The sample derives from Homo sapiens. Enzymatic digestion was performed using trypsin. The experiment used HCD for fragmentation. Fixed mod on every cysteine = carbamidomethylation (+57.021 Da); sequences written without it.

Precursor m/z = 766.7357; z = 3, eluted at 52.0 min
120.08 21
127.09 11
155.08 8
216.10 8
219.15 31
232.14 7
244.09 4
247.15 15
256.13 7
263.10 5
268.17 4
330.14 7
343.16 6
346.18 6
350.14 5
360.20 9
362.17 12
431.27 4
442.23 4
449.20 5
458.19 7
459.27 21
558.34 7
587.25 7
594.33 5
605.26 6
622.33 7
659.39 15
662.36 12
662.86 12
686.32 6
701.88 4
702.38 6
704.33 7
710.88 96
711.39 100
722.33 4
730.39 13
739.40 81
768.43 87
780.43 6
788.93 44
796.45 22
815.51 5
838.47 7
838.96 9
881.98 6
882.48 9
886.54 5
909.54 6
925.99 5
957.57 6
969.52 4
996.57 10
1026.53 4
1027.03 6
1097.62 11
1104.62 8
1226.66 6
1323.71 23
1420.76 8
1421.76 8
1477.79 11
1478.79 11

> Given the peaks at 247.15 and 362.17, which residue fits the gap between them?
Peak-to-peak difference 115.02; matches asparagine (N) with deamidation, residue mass 115.03.

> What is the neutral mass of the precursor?
It is 2297.185 Da, since (m/z − 1.00728) × 3 gives that value.

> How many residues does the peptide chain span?
The peptide has 22 residues.

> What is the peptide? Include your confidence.
- VFN(+0.98)SSSVVGPPETSLHTVVQGR	0.99

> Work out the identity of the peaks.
{"imm(F)": 120.08, "int GP-CO": 127.09, "int GP": 155.08, "a2": 219.15, "y2": 232.14, "b2": 247.15, "int FN(+0.98)": 263.10, "int FN(+0.98)S": 350.14, "y3": 360.20, "b3": 362.17, "b4": 449.20, "y4": 459.27, "y5": 558.34, "b6-H2O": 605.26, "y6": 659.39, "y12++": 662.36, "y12++ isotope": 662.86, "y13-H2O++": 701.88, "y13-H2O++ isotope": 702.38, "b7-H2O": 704.33, "y13++": 710.88, "y13++ isotope": 711.39, "y14-H2O++": 730.39, "y14++": 739.40, "y15++": 788.93, "y7": 796.45, "y16++": 838.47, "y16++ isotope": 838.96, "y17++": 881.98, "y17++ isotope": 882.48, "y8": 909.54, "y9": 996.57, "y20++": 1026.53, "y20++ isotope": 1027.03, "y10": 1097.62, "y11": 1226.66, "y12": 1323.71, "y13": 1420.76, "y13 isotope": 1421.76, "y14": 1477.79, "y14 isotope": 1478.79}

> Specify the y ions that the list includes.
y2, y3, y4, y5, y6, y7, y8, y9, y10, y11, y12, y13, y14, y15, y16, y17 and y20.